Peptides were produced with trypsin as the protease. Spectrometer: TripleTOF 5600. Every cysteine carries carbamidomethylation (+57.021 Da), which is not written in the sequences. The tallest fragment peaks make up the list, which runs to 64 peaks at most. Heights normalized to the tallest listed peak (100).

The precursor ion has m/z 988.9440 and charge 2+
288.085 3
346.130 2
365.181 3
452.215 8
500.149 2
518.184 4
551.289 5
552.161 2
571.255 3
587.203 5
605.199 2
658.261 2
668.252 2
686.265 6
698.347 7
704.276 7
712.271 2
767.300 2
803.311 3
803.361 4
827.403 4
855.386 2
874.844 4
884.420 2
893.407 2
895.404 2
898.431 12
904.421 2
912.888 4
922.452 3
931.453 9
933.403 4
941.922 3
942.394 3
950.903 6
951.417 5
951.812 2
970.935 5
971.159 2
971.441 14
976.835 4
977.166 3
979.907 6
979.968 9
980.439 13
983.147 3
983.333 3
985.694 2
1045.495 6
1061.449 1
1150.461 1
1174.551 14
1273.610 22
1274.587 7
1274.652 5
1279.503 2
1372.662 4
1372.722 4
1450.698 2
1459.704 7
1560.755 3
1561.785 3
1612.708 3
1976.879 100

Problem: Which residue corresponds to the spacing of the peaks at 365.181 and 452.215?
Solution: A residue mass of 87.032, that of serine (S), matches the observed gap of 87.034.

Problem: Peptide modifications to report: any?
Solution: None to report.

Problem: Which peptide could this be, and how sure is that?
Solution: DGDETSVVEFAEFVSSMK
Confidence: 0.99

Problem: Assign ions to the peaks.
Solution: 1976.88 is precursor, 1273.61 is y11, 1174.55 is y10, 980.44 is precursor-17^2, 898.43 is y8, 452.22 is y4, 1459.70 is y13, 698.35 is y6, 704.28 is b7, 1045.50 is y9, 686.27 is b7-18, 551.29 is y5, 587.20 is b6-18, 1372.66 is y12, 827.40 is y7, 1560.76 is y14, 288.09 is b3, 365.18 is y3, 1612.71 is b15, 605.20 is b6, 1061.45 is b10-18

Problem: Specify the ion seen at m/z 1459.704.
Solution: That peak, m/z 1459.704, is y13: the last 13 residues (SVVEFAEFVSSMK), charge 1+.